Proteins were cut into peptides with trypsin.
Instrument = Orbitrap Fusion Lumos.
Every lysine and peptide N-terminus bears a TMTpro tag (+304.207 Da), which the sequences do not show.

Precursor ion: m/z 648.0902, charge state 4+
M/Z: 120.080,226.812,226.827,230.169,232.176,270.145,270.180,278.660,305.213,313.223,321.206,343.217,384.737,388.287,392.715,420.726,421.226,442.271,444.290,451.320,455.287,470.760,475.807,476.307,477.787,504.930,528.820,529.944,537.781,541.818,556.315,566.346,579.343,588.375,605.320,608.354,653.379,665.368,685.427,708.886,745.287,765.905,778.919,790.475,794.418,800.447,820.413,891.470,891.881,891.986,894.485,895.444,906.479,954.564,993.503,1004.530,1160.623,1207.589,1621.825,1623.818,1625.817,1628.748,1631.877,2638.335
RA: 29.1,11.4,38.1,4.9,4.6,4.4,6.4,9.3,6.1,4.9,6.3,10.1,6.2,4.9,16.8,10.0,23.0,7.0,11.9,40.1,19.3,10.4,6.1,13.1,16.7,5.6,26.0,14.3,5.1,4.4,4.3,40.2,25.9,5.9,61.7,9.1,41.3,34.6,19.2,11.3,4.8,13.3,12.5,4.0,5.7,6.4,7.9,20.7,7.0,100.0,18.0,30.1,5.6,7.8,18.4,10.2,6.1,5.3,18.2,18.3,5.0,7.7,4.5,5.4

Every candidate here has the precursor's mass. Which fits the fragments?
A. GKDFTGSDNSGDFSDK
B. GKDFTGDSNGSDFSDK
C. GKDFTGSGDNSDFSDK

B
The number of matched b and y ions is 10 for A, 12 for B and 9 for C.

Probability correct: 90%
Peak annotations: 120.08 imm F, 305.21 whole tag, 451.32 y1, 455.29 b3(2+), 528.82 b4(2+), 566.35 y2, 579.34 b5(2+), 653.38 y3, 665.37 b7(2+), 708.89 b8(2+), 765.91 b9(2+), 794.42 b10(2+), 800.45 y4, 895.44 b12(2+)